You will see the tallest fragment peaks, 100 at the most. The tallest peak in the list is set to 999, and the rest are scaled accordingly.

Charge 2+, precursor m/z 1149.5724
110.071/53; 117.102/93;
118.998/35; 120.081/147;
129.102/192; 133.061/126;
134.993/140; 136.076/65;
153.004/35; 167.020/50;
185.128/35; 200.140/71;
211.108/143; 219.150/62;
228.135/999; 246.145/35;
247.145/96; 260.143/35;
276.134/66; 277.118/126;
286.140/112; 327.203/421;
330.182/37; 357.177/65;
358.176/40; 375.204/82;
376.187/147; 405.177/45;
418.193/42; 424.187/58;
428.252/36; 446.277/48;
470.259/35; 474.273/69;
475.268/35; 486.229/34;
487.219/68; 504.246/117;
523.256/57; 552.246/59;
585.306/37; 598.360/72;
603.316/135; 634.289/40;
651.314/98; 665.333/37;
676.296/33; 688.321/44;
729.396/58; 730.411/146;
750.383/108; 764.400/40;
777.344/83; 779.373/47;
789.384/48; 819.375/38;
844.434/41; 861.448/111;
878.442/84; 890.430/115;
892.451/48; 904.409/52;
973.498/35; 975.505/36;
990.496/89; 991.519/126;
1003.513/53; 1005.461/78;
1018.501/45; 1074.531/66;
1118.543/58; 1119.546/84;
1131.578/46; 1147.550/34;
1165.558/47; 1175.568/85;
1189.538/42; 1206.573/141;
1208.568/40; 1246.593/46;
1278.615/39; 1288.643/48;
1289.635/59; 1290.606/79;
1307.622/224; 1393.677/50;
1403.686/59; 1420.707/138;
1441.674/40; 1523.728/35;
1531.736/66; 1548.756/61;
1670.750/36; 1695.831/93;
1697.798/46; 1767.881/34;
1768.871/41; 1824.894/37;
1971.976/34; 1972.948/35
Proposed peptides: {"VQVFEFQLTSEEMKAIDGLN": "very strong, 99%"}
Elemental formula: C102H160N24O34S
Calculated monoisotopic mass: 2297.1249 Da
Error: +2.3 ppm
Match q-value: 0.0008
Neutral mass: 2297.130 Da
Ions assigned: 228.14 is b2, 327.20 is b3, 1307.62 is y12, 120.08 is immonium F, 376.19 is VFE internal, 730.41 is y7, 211.11 is b2-NH3, 1206.57 is y11, 1420.71 is y13, 603.32 is b5, 133.06 is y1, 277.12 is FE internal, 991.52 is b8, 504.25 is QVFE internal, 286.14 is y3-NH3, 861.45 is y8, 750.38 is b6, 247.15 is VF internal, 1695.83 is y15, 990.50 is y9, 878.44 is b7, 1119.55 is y10, 375.20 is QVF internal, 1290.61 is y12-NH3, 200.14 is a2, 474.27 is b4, 1531.74 is y14-NH3, 276.13 is FQ internal, 1074.53 is b19-H2O²⁺, 357.18 is AIDG internal, 219.15 is VF-CO internal, 1548.76 is y14, 1403.69 is y13-NH3, 552.25 is FEFQ internal, 424.19 is FEF internal, 523.26 is VFEF internal, 446.28 is a4, 1018.50 is b18-NH3²⁺, 405.18 is EFQ internal, 1189.54 is y11-NH3, 418.19 is y4, 1768.87 is b15 iso1, 844.43 is y8-NH3, 358.18 is VFE-H2O internal, 585.31 is b5-H2O, 1824.89 is y16, 428.25 is KAID internal, 260.14 is MK internal, 185.13 is AI internal, 246.15 is y2, 1767.88 is b15

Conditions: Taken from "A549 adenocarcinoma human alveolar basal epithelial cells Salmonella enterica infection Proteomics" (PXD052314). Organisms in this study: Escherichia coli and Homo sapiens. Sample details: strain: A549; material: cells. The peptides under study were measured in the absence of a protease digestion step. Spectra were acquired by HCD fragmentation; the instrument was Orbitrap Exploris 480.